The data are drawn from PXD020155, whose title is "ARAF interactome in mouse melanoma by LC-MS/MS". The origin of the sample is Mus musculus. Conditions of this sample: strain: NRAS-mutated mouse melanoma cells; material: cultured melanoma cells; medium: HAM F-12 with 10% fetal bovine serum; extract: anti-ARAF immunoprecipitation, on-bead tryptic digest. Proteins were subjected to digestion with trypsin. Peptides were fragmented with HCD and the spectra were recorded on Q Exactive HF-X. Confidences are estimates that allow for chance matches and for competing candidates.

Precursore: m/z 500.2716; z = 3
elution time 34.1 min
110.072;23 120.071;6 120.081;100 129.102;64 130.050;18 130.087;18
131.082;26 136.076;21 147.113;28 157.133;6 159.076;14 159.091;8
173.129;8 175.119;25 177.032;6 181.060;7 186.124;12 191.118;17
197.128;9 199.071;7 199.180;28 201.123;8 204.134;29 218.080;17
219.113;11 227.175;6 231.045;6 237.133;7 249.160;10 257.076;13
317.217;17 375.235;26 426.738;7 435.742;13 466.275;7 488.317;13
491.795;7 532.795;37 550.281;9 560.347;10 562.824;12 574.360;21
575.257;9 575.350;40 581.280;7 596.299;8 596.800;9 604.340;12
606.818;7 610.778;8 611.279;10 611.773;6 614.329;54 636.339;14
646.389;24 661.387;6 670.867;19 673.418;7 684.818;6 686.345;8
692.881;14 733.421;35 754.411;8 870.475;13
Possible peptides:
* SAIYGFGDKGSLRK, 90%
Monoisotopic mass: 1497.7940 Da
Cleavages seen: 5 of 13
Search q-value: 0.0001
Residues the ladder does not order: S1-A2, G5-K9, G10-R13
Matched peaks: y1+ +K (147.113); y5+ (560.347); y10++ (532.795); y11++ +Y (614.329); y12++ +I (670.867); b2+ +SA (159.076); y1-H2O+ (129.102); y1-NH3+ (130.087); a2+ (131.082); imm. F (120.081); imm. Y (136.076)